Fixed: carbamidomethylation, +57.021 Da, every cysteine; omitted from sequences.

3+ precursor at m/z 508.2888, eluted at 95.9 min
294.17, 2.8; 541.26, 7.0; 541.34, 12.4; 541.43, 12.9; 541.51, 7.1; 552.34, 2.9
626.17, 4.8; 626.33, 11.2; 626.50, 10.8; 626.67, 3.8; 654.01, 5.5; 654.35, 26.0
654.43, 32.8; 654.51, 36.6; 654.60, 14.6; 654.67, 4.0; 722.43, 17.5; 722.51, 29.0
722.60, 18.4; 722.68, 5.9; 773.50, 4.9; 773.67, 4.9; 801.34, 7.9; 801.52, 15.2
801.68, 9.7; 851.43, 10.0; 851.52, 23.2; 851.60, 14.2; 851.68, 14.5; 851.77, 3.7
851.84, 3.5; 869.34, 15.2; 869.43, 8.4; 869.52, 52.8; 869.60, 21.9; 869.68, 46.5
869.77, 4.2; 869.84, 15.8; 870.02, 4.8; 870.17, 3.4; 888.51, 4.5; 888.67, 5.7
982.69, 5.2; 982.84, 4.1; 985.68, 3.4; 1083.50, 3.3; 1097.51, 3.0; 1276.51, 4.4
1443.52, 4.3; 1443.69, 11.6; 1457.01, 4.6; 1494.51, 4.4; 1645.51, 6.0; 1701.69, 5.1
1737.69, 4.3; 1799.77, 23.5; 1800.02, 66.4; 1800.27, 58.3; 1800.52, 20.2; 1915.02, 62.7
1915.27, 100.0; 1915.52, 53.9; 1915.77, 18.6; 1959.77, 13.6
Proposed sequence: SEKPVIFSDLIFK (prob. 90%)
Chemical formula: C73H115N15O20
Theoretical neutral mass: 1521.8443 Da
Share of listed intensity explained: 15%
Backbone bonds with an ion: 6 of 12
Measured neutral mass: 1521.845 Da
Residues whose order the peaks leave open: S1-E2, K3-V5, D9-I11, F12-K13
Explained peaks:
y2	294.17
y6	722.51
y7	869.52
y8	982.69
y11^2	654.01
b7	801.52
b8	888.67
y7-H2O	851.52
b9-H2O	985.68
b5 or y9^2	541.34

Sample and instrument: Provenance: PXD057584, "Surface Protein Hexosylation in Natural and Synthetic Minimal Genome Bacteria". Organisms in this study: Mycoplasmoides genitalium G37 and Mycoplasma mycoides subsp. capri str. GM12. Stationary-phase cells grown in SP4 with maltose, PBS-washed, osmotically lysed, membranes pelleted at 36,000 x g; Rapigest, reduction/alkylation, trypsin/Lys-C digest, C18 cleanup; nanoLC C18 on Orbitrap Velos Pro, top-18 CID DDA. Experimental condition: strain: JCVI-Syn3A; material: membrane-enriched cell fraction; genotype: synthetic minimal genome; medium: SP4 medium with 3 mg/mL maltose; time: stationary phase; extract: trypsin/Lys-C digest, C18 cleanup. The protein sample was treated with trypsin for digestion. The spectra were recorded on LTQ Orbitrap Velos Pro. Expect fragment mass errors of up to 0.5 m/z.